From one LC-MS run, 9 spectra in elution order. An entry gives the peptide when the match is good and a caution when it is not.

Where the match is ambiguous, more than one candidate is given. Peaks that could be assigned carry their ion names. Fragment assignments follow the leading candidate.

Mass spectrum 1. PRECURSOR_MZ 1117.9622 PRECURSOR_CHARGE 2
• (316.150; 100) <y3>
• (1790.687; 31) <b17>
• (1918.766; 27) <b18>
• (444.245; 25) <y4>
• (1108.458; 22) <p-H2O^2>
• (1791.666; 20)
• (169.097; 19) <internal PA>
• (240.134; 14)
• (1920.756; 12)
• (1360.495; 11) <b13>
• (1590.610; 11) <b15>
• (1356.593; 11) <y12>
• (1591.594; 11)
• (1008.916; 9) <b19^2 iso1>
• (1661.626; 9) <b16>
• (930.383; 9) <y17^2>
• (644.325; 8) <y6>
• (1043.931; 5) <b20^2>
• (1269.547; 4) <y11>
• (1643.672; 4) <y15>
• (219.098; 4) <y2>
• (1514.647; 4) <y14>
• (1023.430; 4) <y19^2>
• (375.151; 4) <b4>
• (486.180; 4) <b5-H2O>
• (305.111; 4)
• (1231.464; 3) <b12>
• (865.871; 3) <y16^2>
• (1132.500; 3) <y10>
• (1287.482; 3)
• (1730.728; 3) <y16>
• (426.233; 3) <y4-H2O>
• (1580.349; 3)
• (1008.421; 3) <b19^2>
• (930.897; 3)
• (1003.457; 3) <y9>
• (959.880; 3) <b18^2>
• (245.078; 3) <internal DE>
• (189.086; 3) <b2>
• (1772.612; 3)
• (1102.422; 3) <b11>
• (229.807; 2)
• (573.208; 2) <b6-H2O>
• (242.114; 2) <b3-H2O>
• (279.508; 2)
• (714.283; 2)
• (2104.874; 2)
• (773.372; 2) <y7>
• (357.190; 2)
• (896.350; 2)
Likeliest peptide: STADESESASHEETEAEKPAE at M+1 [0.99]
Calculated monoisotopic mass: 2232.9142 Da
Matched intensity: 81%
Measured neutral mass: 2233.910 Da (M+1 peak)

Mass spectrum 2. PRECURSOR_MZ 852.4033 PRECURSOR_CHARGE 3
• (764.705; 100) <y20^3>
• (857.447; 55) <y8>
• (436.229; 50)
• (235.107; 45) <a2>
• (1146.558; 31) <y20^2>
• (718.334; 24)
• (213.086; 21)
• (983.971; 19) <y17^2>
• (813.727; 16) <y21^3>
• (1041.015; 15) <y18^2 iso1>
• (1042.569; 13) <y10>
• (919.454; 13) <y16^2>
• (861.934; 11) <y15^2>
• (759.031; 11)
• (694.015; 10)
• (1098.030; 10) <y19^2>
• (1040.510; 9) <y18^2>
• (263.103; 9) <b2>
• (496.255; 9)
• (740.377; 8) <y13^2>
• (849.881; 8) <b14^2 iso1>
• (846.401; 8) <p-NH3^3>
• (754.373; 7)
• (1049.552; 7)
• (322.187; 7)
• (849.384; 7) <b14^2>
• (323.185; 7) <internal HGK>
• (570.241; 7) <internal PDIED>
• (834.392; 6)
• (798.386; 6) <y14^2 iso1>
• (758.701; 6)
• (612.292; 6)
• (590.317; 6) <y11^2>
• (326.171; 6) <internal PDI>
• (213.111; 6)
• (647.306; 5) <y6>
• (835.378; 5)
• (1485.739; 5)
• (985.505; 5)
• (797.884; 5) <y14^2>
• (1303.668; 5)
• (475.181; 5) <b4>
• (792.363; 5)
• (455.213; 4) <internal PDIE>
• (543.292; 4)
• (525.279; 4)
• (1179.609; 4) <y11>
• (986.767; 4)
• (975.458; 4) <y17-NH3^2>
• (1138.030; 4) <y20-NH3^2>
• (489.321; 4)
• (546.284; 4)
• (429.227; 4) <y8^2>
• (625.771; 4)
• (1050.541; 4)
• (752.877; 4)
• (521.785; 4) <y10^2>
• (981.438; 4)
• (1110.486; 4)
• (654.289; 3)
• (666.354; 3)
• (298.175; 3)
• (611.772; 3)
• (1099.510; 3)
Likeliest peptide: DFPDIEDKDNWHGKPLGAQSER at M+1 [0.99]
Calculated monoisotopic mass: 2553.1884 Da
Matched intensity: 64%
Measured neutral mass: 2554.188 Da (M+1 peak)

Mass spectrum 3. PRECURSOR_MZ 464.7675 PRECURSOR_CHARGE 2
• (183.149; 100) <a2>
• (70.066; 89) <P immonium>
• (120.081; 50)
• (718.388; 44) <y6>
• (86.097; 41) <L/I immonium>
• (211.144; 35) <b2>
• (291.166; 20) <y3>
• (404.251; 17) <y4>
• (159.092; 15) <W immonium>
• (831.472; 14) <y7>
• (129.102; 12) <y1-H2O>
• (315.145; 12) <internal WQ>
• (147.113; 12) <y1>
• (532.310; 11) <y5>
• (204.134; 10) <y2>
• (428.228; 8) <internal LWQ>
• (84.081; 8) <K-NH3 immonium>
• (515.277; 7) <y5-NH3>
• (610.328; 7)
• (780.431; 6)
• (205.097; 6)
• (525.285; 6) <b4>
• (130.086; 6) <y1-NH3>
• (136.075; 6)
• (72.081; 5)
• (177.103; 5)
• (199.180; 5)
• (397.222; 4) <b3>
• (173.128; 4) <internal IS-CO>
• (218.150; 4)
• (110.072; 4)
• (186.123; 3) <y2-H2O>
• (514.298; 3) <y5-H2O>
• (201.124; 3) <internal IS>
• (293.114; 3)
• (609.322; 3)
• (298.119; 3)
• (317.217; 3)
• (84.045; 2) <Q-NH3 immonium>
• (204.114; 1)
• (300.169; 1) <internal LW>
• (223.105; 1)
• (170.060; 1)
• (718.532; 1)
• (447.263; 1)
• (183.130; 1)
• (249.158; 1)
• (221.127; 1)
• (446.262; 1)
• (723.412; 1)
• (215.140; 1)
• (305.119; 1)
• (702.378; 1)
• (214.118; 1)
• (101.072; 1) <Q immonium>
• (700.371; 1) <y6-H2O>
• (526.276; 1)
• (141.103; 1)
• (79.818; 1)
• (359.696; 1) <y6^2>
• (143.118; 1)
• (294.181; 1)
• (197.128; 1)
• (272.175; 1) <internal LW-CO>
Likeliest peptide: PLWQISGK [0.99]
Calculated monoisotopic mass: 927.5178 Da
Matched intensity: 78%
Measured neutral mass: 927.520 Da

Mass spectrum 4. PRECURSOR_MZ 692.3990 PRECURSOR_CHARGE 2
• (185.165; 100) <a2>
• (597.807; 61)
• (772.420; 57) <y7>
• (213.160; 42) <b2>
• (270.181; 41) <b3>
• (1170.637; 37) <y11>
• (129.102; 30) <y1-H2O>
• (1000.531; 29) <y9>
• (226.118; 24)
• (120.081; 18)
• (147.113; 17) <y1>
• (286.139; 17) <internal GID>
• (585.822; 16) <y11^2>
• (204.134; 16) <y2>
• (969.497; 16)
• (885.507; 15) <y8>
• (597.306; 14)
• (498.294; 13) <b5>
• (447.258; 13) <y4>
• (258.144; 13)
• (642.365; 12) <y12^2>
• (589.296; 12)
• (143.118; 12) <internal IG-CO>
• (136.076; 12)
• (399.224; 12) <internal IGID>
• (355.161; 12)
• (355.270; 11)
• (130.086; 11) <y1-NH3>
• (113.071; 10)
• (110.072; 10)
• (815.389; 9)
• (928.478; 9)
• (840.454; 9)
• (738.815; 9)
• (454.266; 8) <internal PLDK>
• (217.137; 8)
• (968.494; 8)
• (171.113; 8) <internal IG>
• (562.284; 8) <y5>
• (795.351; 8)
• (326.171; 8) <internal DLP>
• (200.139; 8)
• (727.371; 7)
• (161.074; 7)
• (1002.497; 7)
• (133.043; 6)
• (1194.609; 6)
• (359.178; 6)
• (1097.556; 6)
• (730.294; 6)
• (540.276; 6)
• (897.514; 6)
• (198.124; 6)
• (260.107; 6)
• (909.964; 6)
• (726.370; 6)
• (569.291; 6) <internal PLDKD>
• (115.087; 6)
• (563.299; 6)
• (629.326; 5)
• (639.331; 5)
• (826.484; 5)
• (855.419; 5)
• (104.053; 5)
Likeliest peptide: VIGIDLPLDKDGK at M+1 [0.99]
Calculated monoisotopic mass: 1381.7817 Da
Matched intensity: 56%
Measured neutral mass: 1382.783 Da (M+1 peak)

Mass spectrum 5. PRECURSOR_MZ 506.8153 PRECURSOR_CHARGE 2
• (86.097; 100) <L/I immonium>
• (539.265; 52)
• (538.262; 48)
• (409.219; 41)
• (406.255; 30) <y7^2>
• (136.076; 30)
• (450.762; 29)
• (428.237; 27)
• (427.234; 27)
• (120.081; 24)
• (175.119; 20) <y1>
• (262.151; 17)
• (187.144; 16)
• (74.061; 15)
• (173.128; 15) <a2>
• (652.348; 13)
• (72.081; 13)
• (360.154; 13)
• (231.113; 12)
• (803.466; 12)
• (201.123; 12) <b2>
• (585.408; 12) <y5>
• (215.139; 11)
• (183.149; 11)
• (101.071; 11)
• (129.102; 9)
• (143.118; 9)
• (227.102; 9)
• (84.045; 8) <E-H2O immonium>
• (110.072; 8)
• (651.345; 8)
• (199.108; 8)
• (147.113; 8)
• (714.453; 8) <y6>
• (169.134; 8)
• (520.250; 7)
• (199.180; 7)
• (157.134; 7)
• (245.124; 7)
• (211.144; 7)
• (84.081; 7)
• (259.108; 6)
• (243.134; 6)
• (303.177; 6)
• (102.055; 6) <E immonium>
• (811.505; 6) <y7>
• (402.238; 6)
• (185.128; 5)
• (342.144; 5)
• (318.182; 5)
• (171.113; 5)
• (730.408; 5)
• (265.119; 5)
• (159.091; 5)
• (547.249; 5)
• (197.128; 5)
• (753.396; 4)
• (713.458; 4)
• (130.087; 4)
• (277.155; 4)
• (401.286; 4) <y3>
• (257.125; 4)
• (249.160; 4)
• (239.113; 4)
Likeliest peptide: LSPEAILIR at M+1 [0.70]
Measured neutral mass: 1011.616 Da (M+1 peak)

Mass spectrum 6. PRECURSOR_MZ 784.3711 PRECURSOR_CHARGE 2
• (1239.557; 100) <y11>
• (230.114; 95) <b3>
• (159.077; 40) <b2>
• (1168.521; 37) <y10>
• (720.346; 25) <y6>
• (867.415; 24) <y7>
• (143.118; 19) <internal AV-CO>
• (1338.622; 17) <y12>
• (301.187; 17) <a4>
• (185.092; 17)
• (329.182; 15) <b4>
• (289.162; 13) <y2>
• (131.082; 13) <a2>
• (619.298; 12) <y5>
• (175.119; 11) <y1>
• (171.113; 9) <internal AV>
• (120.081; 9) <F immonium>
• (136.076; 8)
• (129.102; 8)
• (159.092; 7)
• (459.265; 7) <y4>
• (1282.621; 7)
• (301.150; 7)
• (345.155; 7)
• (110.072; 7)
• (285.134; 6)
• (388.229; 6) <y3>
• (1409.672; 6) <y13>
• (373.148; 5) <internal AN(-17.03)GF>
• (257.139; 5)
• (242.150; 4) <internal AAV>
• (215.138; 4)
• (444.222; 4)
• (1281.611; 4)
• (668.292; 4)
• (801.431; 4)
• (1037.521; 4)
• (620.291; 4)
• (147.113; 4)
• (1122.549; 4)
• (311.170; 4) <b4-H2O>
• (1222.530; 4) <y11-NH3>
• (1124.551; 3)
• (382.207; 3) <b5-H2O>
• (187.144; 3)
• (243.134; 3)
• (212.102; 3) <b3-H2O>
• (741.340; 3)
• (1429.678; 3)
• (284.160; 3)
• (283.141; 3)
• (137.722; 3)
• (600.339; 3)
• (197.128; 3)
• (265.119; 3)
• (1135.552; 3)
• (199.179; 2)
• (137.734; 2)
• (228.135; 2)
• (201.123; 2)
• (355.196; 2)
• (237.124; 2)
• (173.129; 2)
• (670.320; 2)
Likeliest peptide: SAAVAN(-17.03)GFFTC(+57.02)AVNR [0.70]
Measured neutral mass: 1566.728 Da

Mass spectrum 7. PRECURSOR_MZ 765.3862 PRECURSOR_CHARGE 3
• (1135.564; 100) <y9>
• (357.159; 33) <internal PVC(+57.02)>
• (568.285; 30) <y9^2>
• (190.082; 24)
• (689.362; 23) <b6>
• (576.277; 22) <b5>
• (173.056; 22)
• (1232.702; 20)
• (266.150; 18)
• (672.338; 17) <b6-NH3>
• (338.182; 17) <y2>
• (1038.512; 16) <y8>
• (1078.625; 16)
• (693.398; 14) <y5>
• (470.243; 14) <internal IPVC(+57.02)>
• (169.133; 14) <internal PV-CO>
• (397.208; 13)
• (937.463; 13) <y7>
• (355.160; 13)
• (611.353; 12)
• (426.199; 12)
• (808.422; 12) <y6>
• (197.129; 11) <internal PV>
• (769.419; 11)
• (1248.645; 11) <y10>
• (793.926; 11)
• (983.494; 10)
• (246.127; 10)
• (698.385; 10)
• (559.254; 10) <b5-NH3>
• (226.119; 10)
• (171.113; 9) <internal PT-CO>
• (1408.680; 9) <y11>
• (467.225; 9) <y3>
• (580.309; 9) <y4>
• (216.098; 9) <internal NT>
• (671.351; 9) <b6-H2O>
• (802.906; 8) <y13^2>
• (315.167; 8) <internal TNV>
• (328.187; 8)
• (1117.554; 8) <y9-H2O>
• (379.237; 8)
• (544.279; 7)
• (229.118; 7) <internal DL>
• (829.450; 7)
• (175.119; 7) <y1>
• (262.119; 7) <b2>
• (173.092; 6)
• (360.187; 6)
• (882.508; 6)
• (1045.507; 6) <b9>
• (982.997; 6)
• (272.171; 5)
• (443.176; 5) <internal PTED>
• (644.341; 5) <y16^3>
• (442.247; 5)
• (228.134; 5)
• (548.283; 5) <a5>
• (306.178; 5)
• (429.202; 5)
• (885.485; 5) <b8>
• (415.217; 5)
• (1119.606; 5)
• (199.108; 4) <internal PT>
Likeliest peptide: FNTNVIPVC(+57.02)LPTEDLLEYR at M+1 [0.90]
Calculated monoisotopic mass: 2292.1460 Da
Matched intensity: 62%
Measured neutral mass: 2293.137 Da (M+1 peak)

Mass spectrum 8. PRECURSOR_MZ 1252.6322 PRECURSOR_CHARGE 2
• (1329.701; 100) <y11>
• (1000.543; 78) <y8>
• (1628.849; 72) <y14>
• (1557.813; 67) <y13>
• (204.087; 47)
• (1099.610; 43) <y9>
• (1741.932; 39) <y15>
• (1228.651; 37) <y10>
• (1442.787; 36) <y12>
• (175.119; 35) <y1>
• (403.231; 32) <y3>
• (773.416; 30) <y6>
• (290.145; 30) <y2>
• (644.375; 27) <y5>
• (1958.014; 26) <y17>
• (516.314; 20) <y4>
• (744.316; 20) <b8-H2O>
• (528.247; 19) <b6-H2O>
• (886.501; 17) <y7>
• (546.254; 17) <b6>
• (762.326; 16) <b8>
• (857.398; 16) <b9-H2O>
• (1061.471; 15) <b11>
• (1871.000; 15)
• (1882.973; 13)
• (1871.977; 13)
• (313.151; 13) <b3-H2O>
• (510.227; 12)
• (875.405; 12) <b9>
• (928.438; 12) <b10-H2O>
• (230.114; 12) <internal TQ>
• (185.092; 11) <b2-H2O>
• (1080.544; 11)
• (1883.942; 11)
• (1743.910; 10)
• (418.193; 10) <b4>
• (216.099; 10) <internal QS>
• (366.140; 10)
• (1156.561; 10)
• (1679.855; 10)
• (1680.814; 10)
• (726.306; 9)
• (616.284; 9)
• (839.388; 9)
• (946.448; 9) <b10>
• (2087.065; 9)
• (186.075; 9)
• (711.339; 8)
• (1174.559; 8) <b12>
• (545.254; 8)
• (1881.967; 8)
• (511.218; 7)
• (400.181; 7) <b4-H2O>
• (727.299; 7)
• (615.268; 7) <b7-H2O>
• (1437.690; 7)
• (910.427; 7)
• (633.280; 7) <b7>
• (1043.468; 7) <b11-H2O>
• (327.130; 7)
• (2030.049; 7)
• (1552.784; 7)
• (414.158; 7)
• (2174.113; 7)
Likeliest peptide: TTQSGASELADITEVNLEQIIDR at M+1 [0.99]
Calculated monoisotopic mass: 2502.2449 Da
Matched intensity: 75%
Measured neutral mass: 2503.250 Da (M+1 peak)

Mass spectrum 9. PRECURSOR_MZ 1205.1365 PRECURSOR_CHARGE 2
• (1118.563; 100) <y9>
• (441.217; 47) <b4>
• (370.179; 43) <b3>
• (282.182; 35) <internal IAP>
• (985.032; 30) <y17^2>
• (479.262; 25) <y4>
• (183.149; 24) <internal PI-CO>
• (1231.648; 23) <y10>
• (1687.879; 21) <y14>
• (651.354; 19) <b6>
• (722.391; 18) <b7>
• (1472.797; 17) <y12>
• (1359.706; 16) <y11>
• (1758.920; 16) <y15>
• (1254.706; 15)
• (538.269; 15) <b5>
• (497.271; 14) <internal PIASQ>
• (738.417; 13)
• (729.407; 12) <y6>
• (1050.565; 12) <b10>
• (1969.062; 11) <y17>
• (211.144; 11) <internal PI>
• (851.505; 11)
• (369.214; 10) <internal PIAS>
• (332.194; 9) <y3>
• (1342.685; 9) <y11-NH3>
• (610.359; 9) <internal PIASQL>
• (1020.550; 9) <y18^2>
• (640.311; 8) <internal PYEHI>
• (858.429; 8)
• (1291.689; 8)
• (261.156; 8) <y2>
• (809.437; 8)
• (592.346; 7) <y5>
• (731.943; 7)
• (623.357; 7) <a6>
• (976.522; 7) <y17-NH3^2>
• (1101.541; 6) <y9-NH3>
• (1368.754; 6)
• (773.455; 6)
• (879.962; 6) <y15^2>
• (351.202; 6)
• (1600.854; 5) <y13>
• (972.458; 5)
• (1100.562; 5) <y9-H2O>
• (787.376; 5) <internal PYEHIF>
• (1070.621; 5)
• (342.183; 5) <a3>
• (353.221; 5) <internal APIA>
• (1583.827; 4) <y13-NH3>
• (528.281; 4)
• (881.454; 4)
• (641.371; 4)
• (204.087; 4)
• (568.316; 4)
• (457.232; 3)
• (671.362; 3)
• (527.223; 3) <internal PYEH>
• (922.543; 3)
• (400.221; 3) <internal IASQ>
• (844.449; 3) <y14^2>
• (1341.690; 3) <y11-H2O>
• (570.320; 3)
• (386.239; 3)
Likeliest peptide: C(+39.99)IIAPIASQLQIPYEHIFANK [0.70]
Measured neutral mass: 2408.258 Da

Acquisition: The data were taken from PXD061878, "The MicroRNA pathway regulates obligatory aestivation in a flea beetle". Material from Psylliodes chrysocephalus was analysed. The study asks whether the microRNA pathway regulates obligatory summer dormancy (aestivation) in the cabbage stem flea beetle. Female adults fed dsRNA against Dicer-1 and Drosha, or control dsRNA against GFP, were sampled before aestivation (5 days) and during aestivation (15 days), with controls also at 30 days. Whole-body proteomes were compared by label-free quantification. Recorded for this sample: material: whole body, adult females (pool of 4). Proteins were proteolysed with trypsin. Instrument: Q Exactive (fragmentation by HCD).